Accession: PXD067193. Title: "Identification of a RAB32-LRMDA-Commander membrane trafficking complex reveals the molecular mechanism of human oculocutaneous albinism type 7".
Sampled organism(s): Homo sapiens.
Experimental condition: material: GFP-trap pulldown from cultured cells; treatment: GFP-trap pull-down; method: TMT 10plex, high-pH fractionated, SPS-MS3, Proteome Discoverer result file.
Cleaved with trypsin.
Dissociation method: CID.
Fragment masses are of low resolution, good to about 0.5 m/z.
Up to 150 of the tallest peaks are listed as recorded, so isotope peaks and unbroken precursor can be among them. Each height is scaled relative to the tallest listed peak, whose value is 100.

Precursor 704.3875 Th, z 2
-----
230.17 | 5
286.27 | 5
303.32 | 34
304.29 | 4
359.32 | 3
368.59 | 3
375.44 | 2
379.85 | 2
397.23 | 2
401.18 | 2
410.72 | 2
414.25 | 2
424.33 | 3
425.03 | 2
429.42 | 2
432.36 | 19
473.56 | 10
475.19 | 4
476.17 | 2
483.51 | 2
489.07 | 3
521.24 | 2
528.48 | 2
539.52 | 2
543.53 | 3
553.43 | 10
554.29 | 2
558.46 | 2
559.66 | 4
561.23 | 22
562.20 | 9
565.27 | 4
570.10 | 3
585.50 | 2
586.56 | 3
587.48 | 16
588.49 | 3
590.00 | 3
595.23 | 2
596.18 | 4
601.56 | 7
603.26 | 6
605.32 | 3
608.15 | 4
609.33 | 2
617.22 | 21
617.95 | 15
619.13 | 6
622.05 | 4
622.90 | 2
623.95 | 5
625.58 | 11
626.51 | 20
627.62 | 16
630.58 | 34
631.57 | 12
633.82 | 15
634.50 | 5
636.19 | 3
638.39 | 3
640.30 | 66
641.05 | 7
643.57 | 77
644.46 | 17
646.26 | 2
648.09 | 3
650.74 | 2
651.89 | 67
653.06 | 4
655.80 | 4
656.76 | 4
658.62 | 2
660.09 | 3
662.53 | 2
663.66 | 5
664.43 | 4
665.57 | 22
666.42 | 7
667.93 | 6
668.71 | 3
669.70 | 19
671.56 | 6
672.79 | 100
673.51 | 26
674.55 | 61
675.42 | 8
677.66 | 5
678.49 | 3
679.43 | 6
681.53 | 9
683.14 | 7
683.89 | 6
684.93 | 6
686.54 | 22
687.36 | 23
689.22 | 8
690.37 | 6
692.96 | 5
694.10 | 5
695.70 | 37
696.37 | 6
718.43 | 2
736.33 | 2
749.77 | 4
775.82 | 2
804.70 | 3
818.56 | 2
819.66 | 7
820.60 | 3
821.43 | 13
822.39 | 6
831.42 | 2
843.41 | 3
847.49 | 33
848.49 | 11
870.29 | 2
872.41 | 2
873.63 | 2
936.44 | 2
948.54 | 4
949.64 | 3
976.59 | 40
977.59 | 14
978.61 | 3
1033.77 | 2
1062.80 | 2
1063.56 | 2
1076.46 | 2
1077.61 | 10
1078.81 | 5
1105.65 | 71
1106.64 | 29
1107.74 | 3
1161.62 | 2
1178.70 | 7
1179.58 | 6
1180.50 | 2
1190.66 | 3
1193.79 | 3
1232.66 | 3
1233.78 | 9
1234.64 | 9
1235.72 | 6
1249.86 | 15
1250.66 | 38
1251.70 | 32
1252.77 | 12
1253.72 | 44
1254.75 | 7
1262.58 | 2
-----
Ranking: {"(+229.16)-K(+229.16)MEEEQR": "very strong"}
Mods: a TMT 6/10/11-plex tag on the N-terminus and a TMT 6/10/11-plex tag on K1; Formula: C53[13C]8H104N14[15N]2O19S; Calculated monoisotopic mass: 1406.7593 Da; Precursor error: +0.8 ppm; Bond coverage: 5 of 6; Protein match: Telomerase RNA component interacting RNase (TRIR, Q9BQ61); Position in protein: 72-78
Peak identities: 1105.65 -> b5, 976.59 -> b4, 695.70 -> parent-H2O^2, 303.32 -> y2, 847.49 -> b3, 1106.64 -> b5+i, 561.23 -> y4, 432.36 -> y3, 587.48 -> b1, 977.59 -> b4+i, 821.43 -> y6, 848.49 -> b3+i, 553.43 -> b5^2, 1077.61 -> a5, 1233.78 -> b6, 562.20 -> y4+i, 822.39 -> y6+i, 588.49 -> b1+i, 414.25 -> y3-H2O